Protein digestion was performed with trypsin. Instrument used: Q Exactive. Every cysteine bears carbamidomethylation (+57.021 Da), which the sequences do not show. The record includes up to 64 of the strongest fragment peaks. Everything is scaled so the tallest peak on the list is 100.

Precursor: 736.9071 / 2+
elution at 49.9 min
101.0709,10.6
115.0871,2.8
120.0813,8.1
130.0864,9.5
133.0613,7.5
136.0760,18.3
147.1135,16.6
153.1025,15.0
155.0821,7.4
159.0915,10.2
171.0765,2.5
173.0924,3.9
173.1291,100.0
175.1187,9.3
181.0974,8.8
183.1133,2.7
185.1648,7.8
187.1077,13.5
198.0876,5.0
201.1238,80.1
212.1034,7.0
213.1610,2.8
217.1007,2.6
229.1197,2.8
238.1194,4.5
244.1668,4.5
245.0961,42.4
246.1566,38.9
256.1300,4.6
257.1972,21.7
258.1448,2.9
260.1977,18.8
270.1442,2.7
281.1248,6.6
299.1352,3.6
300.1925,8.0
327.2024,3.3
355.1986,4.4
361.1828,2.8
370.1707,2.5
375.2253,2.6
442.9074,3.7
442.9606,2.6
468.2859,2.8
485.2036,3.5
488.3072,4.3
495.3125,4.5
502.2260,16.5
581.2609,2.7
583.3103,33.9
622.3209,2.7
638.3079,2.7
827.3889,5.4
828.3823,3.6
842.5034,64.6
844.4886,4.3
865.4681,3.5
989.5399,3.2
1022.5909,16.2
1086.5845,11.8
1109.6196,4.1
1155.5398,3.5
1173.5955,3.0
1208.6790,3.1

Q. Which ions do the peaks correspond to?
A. 147.1135 = y1, 260.1977 = y2, 375.2253 = y3, 488.3072 = y4, 842.5034 = y8, 989.5399 = y9, 1086.5845 = y10, 201.1238 = b2, 300.1925 = b3, 130.0864 = y1-NH3, 1022.5909 = y10-CH4SO, 1109.6196 = y11-CH4SO, 183.1133 = b2-H2O, 173.1291 = a2, 155.0821 = internal-PG, 185.1648 = internal-VL-CO, 187.1077 = internal-VS, 213.1610 = internal-VL, 217.1007 = internal-PM(+15.99)-CO, 229.1197 = internal-LD, 238.1194 = internal-PGT-H2O, 245.0961 = internal-PM(+15.99), 256.1300 = internal-PGT, 258.1448 = internal-GTV, 355.1986 = internal-PGTV, 468.2859 = internal-PGTVL, 583.3103 = internal-PGTVLD

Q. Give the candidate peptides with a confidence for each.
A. TVVSPM(+15.99)PGTVLDIK, probability 0.99